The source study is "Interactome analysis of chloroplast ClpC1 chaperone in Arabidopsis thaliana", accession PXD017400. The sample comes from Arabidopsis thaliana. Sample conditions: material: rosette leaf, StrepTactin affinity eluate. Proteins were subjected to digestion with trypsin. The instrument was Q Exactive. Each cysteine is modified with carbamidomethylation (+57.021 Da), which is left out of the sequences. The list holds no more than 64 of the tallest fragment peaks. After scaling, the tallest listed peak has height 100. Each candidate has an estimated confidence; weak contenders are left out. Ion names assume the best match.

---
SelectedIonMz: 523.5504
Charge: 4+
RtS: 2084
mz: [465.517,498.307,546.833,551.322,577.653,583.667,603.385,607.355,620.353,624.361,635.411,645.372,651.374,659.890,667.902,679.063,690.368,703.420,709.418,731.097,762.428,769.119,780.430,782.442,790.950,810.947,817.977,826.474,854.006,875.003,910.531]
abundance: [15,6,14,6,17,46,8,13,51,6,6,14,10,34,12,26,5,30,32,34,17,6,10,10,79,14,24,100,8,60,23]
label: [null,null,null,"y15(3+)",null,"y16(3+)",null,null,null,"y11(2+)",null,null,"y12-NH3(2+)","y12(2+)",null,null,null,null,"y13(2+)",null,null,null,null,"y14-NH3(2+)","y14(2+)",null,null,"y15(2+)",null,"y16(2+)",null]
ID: LTQPAYVALRDAFRLGATK
Estimated confidence: 0.90
PTMs: none
Monoisotopic mass: 2090.1637 Da
Matched intensity: 52%
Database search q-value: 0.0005
Observed mass: 2090.172 Da
Order not fixed by the main ion series: L1-Q3, L9-K19